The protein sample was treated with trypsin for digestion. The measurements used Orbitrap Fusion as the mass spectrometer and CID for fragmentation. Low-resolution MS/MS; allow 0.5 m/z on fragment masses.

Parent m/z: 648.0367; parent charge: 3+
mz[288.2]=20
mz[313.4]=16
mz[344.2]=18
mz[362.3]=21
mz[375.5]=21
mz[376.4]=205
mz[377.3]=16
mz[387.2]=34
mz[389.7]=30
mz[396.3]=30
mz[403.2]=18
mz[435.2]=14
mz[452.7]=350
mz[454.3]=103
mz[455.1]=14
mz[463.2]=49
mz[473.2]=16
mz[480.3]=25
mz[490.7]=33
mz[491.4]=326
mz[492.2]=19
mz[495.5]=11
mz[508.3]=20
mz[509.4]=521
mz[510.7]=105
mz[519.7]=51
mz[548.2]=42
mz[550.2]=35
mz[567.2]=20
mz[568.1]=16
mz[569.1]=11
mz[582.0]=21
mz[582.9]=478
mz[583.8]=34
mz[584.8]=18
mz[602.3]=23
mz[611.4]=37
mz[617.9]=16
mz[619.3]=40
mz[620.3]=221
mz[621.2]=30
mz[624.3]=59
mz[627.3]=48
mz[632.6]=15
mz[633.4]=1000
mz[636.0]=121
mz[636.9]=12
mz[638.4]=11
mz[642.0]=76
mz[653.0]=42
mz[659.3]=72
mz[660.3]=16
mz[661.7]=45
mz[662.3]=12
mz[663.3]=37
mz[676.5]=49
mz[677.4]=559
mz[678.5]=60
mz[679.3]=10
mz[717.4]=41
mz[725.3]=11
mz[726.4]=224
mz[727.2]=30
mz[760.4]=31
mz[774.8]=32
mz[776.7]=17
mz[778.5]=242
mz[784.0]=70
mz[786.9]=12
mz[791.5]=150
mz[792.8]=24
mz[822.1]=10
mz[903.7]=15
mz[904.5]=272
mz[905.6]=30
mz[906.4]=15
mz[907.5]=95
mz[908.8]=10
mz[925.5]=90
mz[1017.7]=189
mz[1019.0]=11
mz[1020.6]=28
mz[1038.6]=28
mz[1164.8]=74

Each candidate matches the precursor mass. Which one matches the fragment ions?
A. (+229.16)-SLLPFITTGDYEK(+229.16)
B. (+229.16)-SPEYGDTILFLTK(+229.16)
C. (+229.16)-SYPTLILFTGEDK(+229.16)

Answer: C
The counts of b and y ions that match are 1 for A, 2 for B and 16 for C.

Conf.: 99%
Assigned peaks:
- y1+, 376.4
- y1+ M+1, 377.3
- y5++, 389.7
- b6++, 452.7
- y6-H2O++, 454.3
- b2+, 480.3
- y2+, 491.4
- y2+ M+1, 492.2
- b7++, 509.4
- y7-H2O++, 510.7
- b8++, 582.9
- y3+, 620.3
- y3+ M+1, 621.2
- b10-H2O++, 653.0
- y4+, 677.4
- b11-H2O++, 717.4
- b11++, 726.4
- y5-H2O+, 760.4
- y5+, 778.5
- b12++, 784.0
- b5+, 791.5
- b6+, 904.5
- b6+ M+1, 905.6
- y6-H2O+, 907.5
- y6+, 925.5
- b7+, 1017.7
- y7+, 1038.6
- b8+, 1164.8